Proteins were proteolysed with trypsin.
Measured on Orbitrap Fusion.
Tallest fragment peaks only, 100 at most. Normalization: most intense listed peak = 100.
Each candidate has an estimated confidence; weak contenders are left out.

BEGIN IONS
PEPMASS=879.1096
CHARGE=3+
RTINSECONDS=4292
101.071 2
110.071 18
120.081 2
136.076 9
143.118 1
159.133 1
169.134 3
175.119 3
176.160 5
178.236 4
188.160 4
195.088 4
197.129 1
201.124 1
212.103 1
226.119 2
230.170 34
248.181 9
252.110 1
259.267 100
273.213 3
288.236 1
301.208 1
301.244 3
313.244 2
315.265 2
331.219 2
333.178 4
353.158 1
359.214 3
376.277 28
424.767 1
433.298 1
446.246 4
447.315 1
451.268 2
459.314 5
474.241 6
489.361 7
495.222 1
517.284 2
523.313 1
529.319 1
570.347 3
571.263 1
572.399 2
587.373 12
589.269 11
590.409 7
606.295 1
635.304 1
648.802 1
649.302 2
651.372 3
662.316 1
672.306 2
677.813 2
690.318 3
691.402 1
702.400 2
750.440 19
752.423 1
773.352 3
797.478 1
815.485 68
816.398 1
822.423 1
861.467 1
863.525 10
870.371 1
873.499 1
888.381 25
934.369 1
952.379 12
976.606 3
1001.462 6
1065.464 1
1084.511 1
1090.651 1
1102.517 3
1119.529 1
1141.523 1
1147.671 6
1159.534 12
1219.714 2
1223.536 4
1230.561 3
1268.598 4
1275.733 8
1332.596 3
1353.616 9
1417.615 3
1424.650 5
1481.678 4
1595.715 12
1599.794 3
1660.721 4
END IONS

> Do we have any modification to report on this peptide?
Yes (a TMT 6/10/11-plex tag on the N-terminus, oxidation on M5, carbamidomethylation on C17 and a TMT 6/10/11-plex tag on K20).

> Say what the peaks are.
376.277 y(1), 489.361 y(2), 590.409 y(3), 750.440 y(4), 863.525 y(5), 976.606 y(6), 1090.651 y(7), 1147.671 y(8), 1275.733 y(10), 359.214 b(1), 474.241 b(2), 589.269 b(3), 690.318 b(4), 952.379 b(6), 1065.464 b(7), 1223.536 b(9), 1417.615 b(11), 572.399 y(3)-H2O, 571.263 b(3)-H2O, 672.306 b(4)-H2O, 773.352 b(5)-CH4SO, 888.381 b(6)-CH4SO, 934.369 b(6)-H2O, 1001.462 b(7)-CH4SO, 1102.517 b(8)-CH4SO, 1159.534 b(9)-CH4SO, 1353.616 b(11)-CH4SO, 1424.650 b(12)-CH4SO, 1481.678 b(13)-CH4SO, 1595.715 b(14)-CH4SO, 331.219 a(1), 446.246 a(2), 252.110 GHG internal, 353.158 TGHG internal, 110.071 immonium H, 230.170 intact tag

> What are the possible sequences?
[TMT6plex]-EDDTM[Oxidation]DITGHGAGNLIC[Carbamidomethyl]TLK[TMT6plex] (99%)

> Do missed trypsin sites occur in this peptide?
None.

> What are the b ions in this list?
b1, b2, b3, b4, b6, b7, b9 and b11.

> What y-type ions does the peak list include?
y1, y2, y3, y4, y5, y6, y7, y8 and y10.

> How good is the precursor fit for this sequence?
Calc. m/z 879.1084, error +1.3 ppm.